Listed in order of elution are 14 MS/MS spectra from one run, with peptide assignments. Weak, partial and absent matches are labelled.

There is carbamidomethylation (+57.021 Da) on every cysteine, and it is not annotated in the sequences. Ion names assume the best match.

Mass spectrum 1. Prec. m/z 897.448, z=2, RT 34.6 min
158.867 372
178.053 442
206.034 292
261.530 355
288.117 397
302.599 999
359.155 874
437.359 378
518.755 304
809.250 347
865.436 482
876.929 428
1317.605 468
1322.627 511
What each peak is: y11 at 1322.627, b3 +SEA at 288.117, b4 +A at 359.155
Peptide: SEAAIYATAKDTLM[Oxidation]HR, toss-up

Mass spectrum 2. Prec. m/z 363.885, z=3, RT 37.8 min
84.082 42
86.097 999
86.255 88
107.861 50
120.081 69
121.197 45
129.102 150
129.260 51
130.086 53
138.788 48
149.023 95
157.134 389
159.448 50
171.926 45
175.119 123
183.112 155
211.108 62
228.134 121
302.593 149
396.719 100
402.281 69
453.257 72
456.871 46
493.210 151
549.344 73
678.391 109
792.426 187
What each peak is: y1 +R at 175.119, y3 +VK at 402.281, y4 +F at 549.344, y5 +E at 678.391, y6 +N at 792.426, y6^2 at 396.719, y7^2 +L at 453.257, a2 at 157.134, int LN at 228.134, immonium K-17 at 84.082, immonium L/I at 86.097, immonium F at 120.081
Peptide: ALLNEFVKR, near certain
Cleavages seen: 6 of 8; From protein: Succinate--CoA ligase [ADP-forming] subunit alpha, mitochondrial (ASPBRDRAFT_132758, A0A1L9UAY3)

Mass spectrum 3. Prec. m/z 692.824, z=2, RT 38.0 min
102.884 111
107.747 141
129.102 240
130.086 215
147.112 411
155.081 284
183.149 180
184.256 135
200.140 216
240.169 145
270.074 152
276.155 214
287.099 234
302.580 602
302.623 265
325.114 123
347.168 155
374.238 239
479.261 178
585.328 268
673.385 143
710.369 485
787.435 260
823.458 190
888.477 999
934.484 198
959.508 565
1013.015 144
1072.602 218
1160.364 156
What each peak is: y1 +K at 147.112, y2 +E at 276.155, y6 at 710.369, y7 +I at 823.458, b3 +GND at 287.099, y1-18 at 129.102, y1-17 at 130.086, y8-17 at 934.484, b3-17 at 270.074
Peptide: GNDM[Oxidation]QIGTYLEK, very likely
Cleavages seen: 5 of 11; From protein: NADH-ubiquinone oxidoreductase 78 kDa subunit, mitochondrial (ASPBRDRAFT_131030, A0A1L9UC52)
Probably mixed in: GTGPLATNGIEAGVK/2 at m/z 692.87, with y4 at 374.238, y7 at 673.385, y8 at 787.435, y9 at 888.477, y11 at 1072.602

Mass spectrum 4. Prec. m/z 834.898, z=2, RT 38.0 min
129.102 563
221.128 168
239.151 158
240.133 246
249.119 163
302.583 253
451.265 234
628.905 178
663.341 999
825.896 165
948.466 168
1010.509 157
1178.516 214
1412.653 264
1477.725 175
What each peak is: y3 +YIR at 451.265, y5 +PD at 663.341, y8 +GID at 948.466, y10 +DD at 1178.516, y12 +AY at 1412.653, b2-18 at 239.151, b2-17 at 240.133, precursor-18^2 at 825.896
Peptide: QKAYDDGIDPDYIR, very likely
Cleavages seen: 5 of 13; From protein: Xylulose 5-phosphate/Fructose 6-phosphate phosphoketolase N-terminal domain-containing protein (ASPBRDRAFT_137379, A0A1L9U589)

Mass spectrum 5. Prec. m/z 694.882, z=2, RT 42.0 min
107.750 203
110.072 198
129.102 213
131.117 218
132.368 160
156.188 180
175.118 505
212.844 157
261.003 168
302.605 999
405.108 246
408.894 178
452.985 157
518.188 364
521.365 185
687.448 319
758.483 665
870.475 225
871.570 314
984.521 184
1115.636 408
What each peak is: y1 +R at 175.118, y6 at 687.448, y7 +A at 758.483, y8 +I at 871.570, y10 +DE at 1115.636, b4 at 518.188, int CDE at 405.108
Peptide: ICDEIAIIASKR, very likely
Cleavages seen: 5 of 11; From protein: 40S ribosomal protein S17 (ASPBRDRAFT_55138, A0A1L9UJK7)

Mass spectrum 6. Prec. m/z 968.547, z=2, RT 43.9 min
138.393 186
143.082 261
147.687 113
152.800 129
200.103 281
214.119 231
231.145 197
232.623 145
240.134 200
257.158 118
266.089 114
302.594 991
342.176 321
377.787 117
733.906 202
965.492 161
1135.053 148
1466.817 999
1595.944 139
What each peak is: y13 at 1466.817, y13^2 at 733.906, b2 +AA at 143.082, b3 +A at 214.119, b4 +Q at 342.176
Peptide: AAAQKPPTQAQITQLIEK, toss-up

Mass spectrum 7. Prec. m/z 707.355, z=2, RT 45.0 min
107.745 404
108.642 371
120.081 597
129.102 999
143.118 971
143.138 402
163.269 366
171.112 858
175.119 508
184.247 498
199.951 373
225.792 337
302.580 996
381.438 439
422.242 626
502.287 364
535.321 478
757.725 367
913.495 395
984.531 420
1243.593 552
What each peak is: y3 +FQK at 422.242, y4 +L at 535.321, y7 +SQY at 913.495, y8 +A at 984.531, y11 +GDS at 1243.593, b2 +VA at 171.112, y1-18 at 129.102, a2 at 143.118, immonium F at 120.081
Peptide: VAGDSASQYLFQK, very likely
Cleavages seen: 5 of 12; From protein: fumarate reductase (NADH) (ASPBRDRAFT_43079, A0A1L9UJ02)

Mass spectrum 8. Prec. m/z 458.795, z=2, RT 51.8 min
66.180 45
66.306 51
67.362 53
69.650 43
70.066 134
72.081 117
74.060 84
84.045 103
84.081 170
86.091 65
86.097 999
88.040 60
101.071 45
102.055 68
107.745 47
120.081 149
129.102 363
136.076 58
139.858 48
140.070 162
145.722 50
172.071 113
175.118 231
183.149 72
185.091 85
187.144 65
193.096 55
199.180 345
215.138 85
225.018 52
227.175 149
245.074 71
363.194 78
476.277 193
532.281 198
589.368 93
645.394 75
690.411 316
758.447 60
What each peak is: y1 +R at 175.118, y3 +ST at 363.194, y4 +L at 476.277, y5 +L at 589.368, y6 +T at 690.411, b2 +LL at 227.175, a2 at 199.180, int LT-28 at 187.144, int LT at 215.138, immonium T at 74.060, immonium L/I at 86.097
Peptide: LLTLLSTR, near certain
Cleavages seen: 5 of 7; From protein: Class E vacuolar protein-sorting machinery protein HSE1 (ASPBRDRAFT_37047, A0A1L9V1P0)

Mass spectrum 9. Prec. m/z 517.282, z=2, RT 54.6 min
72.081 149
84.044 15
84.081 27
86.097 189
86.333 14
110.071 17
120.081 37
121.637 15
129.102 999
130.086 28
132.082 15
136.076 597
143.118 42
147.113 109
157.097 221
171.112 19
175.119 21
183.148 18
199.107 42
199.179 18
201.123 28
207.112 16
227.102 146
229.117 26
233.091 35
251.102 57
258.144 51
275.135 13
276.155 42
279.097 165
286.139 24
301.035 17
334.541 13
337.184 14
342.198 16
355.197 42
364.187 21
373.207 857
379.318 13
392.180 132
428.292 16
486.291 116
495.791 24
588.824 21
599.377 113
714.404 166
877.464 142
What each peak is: y1 +K at 147.113, y2 +E at 276.155, y3 +P at 373.207, y4 +L at 486.291, y5 +L at 599.377, y6 +D at 714.404, y7 +Y at 877.464, b2 +GV at 157.097, y1-17 at 130.086, y2-18 at 258.144, y3-18 at 355.197, a2 at 129.102, int PE-28 at 199.107, int DL-28 at 201.123, int PE at 227.102, int DL at 229.117, int YD-28 at 251.102, int YD at 279.097, int YDL at 392.180, immonium V at 72.081, immonium E-18 at 84.044, immonium K-17 at 84.081, immonium L/I at 86.097, immonium Y at 136.076
Peptide: GVYDLLPEK, near certain
Cleavages seen: 7 of 8; From protein: Catalase core domain-containing protein (ASPBRDRAFT_208500, A0A1L9UDN4)

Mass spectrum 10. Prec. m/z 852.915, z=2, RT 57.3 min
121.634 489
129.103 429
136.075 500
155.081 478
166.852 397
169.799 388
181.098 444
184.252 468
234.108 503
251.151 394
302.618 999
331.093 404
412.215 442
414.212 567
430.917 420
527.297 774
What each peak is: y2 +TN at 234.108, b2 +HL at 251.151, b3 +Y at 414.212, b4 +L at 527.297, immonium Y at 136.075
Peptide: HLYLPDTGYTGPGVTN, very likely
Cleavages seen: 4 of 15; From protein: Proteasome subunit beta (ASPBRDRAFT_48699, A0A1L9U500)

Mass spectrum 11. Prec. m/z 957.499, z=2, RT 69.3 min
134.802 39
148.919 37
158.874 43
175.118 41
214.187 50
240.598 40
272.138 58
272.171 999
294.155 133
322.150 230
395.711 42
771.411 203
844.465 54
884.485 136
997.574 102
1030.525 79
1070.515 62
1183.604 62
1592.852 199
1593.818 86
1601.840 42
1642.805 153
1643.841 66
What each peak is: y1 +R at 175.118, y2 +P at 272.171, y12 at 1070.515, y13 +L at 1183.604, y17 at 1592.852, b3 +[Acetyl]-AAH at 322.150, b8 at 844.465, b10 +GE at 1030.525, b18 at 1642.805, a3 at 294.155
Peptide: [Acetyl]-AAHPLQALGEAVGAAGADPR, very likely
Cleavages seen: 6 of 19; From protein: Catalase core domain-containing protein (ASPBRDRAFT_208500, A0A1L9UDN4)

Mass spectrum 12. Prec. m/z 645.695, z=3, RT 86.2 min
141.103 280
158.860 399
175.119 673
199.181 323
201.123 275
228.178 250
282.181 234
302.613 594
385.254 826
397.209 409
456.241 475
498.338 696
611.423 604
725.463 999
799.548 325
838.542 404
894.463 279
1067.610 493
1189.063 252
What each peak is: y1 +R at 175.119, y3 +PL at 385.254, y4 +L at 498.338, y5 +I at 611.423, y6 +N at 725.463, y7 +L at 838.542, y9 +ND at 1067.610, int PAL at 282.181, int PALD at 397.209, int INDL at 456.241
Peptide: WTPALDAINDLNILPLR, very likely
Cleavages seen: 7 of 16; From protein: Nuclear pore protein (ASPBRDRAFT_35918, A0A1L9UYV9)

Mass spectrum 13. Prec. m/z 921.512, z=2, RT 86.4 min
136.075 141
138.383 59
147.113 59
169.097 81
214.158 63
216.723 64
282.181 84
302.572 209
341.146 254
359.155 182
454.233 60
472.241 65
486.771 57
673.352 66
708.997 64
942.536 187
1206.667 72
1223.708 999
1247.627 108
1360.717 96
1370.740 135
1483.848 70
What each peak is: y6 at 673.352, y9 +GLV at 942.536, y12 +PIA at 1223.708, y14 +LF at 1483.848, b3 +ETQ at 359.155, b4 +L at 472.241, y12-17 at 1206.667, b3-18 at 341.146, b4-18 at 454.233, int PIA at 282.181
Peptide: ETQLFPIAGLVAAELNR, very likely
Cleavages seen: 5 of 16; From protein: aspartyl aminopeptidase (ASPBRDRAFT_116002, A0A1L9UVG8)

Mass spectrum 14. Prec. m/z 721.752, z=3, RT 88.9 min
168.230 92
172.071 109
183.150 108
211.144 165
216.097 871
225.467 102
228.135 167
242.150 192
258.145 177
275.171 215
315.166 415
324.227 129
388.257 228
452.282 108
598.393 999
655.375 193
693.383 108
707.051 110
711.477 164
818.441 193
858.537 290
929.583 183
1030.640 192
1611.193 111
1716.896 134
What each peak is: y2 +QK at 275.171, y3 +L at 388.257, y5 +PL at 598.393, y6 +L at 711.477, y7 +F at 858.537, y8 +A at 929.583, y9 +T at 1030.640, b2 +TN at 216.097, b3 +V at 315.166, b6 +VQL at 655.375, b7 +Y at 818.441, y2-17 at 258.145, int LP-28 at 183.150, int LP at 211.144, int VQ at 228.135, int QL at 242.150, int LPL at 324.227
Peptide: TNVVQLYLTTTAFLPLLQK, near certain
Cleavages seen: 11 of 18; From protein: Uncharacterized protein (ASPBRDRAFT_137436, A0A1L9U4Y3)

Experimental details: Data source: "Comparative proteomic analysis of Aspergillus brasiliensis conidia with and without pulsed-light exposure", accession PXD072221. Biological source: Aspergillus brasiliensis CBS 101740. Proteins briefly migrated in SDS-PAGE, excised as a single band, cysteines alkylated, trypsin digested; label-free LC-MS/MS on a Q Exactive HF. Sample conditions: strain: CBS 101740; material: conidia; treatment: untreated control; dose: 0 J/cm2. Proteins were subjected to digestion with trypsin. The spectra were recorded on Q Exactive HF.